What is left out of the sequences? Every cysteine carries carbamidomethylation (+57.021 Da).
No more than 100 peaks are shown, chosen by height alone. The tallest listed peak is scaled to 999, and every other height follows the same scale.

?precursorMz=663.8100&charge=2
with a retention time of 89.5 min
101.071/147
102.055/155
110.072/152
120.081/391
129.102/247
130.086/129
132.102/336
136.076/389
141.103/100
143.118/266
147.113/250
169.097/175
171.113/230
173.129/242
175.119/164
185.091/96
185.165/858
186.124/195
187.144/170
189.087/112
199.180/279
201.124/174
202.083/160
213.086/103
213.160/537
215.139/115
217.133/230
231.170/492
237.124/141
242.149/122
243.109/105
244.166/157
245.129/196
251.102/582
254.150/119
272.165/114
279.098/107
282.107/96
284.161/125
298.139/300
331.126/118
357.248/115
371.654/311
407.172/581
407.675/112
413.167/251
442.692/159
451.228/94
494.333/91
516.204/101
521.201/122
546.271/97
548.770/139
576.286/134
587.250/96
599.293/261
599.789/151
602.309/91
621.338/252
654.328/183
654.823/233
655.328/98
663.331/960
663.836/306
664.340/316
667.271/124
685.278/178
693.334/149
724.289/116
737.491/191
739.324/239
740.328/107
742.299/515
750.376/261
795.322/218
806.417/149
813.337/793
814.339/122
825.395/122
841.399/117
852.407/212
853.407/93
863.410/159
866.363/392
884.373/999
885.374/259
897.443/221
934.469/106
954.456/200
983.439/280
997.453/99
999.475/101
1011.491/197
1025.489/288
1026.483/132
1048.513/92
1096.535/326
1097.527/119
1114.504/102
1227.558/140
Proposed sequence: DYNQLFDHFK
Conf.: 90%
Alternative assignments: nothing close
Formula: C62H83N15O18; Calculated monoisotopic mass: 1325.6041 Da; Precursor error: +1.1 ppm; Explained intensity: 14%; Backbone bonds with an ion: 6 of 9; Measured neutral mass: 1325.605 Da; Order taken from the database: D1-Y2, D7-F9
What each peak is: 101.071 (Imm-Q), 110.072 (Imm-H), 120.081 (Imm-F), 129.102 (y1-H2O), 130.086 (y1-NH3), 136.076 (Imm-Y), 147.113 (y1), 251.102 (a2), 279.098 (b2), 521.201 (b4), 546.271 (y4), 693.334 (y5), 806.417 (y6), 934.469 (y7), 1048.513 (y8)

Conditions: The proteins underwent trypsin digestion. The peptide ions were fragmented by HCD.